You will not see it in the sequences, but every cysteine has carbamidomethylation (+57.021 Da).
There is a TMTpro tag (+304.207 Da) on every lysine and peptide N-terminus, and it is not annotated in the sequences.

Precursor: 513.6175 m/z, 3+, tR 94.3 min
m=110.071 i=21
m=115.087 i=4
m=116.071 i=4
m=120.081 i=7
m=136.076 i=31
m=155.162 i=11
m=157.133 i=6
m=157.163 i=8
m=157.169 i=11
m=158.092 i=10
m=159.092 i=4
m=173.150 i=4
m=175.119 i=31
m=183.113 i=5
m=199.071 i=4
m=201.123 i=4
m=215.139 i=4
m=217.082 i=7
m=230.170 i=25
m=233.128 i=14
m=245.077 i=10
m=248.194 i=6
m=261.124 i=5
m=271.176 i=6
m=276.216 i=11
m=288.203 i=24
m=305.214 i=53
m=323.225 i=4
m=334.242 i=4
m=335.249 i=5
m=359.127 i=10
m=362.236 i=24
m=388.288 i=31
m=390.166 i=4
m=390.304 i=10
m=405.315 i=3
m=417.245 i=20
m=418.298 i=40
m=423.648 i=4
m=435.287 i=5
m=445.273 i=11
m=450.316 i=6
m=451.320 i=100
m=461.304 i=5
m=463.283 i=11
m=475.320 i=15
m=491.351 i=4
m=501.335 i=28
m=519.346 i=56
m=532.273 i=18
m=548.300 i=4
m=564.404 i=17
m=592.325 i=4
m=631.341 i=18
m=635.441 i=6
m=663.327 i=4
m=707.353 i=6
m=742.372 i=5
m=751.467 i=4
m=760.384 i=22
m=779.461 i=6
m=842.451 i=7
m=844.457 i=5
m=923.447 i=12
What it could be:
1. LTPYEVDELR	99%
Modified residues: only the fixed ones | Elemental formula: C63[13C]7H112N14[15N]2O22 | Calculated monoisotopic mass: 1537.8313 Da | Mass error: -0.4 ppm | Intensity explained: 46% | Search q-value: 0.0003 | Source protein: Probable ATP-dependent RNA helicase DDX17 (DDX17, Q92841) | Taxon: Homo sapiens | Measured neutral mass: 1537.831 Da | Order not fixed by the main ion series: none
Labelled peaks: y1 = 175.119, y2 = 288.203, y3 = 417.245, y4 = 532.273, y5 = 631.341, y6 = 760.384, y7 = 923.447, b1 = 418.298, b2 = 519.346, b4 = 779.461, y1-NH3 = 158.092, y2-NH3 = 271.176, y6-H2O = 742.372, b2-H2O = 501.335, a1 = 390.304, a2 = 491.351, a4 = 751.467, int. PYE = 390.166, imm. Y = 136.076, whole tag = 305.214

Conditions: Derived from Homo sapiens. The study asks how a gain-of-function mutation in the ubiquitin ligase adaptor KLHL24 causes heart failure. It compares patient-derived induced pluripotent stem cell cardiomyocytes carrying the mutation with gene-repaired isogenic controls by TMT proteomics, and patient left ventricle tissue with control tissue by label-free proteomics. Enzymatic digestion was performed using trypsin. MS instrument: Orbitrap Exploris 480 | fragmentation: HCD.